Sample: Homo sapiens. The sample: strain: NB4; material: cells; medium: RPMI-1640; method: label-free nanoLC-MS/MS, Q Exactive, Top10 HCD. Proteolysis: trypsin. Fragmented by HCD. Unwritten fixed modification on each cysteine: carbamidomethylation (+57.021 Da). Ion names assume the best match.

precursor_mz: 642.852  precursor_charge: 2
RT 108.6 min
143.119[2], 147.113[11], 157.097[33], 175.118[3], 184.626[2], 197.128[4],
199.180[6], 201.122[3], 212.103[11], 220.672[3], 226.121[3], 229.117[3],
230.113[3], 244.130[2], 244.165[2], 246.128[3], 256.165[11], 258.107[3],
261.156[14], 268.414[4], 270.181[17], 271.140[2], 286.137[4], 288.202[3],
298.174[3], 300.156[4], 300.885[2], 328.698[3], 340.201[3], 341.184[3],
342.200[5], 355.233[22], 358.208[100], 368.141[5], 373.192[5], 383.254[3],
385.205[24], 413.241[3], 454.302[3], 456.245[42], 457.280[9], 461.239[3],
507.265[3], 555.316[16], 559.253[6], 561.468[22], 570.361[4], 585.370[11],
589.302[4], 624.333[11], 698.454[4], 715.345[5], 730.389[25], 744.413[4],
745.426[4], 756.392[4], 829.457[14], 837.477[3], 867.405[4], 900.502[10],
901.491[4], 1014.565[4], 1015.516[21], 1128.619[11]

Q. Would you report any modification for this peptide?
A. Yes, it carries carbamylation on the N-terminus.

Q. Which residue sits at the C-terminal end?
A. Lysine, written K.

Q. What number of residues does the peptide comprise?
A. Number of residues: 11.

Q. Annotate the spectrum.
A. 147.11 [y1], 261.16 [y2], 358.21 [y3], 457.28 [y4], 570.36 [y5], 730.39 [y6], 829.46 [y7], 900.50 [y8], 1015.52 [y9], 1128.62 [y10], 157.10 [b1], 270.18 [b2], 385.21 [b3], 456.25 [b4], 555.32 [b5], 715.35 [b6], 244.13 [y2-NH3], 341.18 [y3-NH3], 197.13 [int(VP)], 201.12 [int(LD-CO)], 212.10 [int(PN)], 229.12 [int(LD)], 286.14 [int(DAV)], 300.16 [int(LDA)], 373.19 [int(VCL)]

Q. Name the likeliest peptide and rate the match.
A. [+43.0058]-LLDAVCLVPNK [confident, 99%]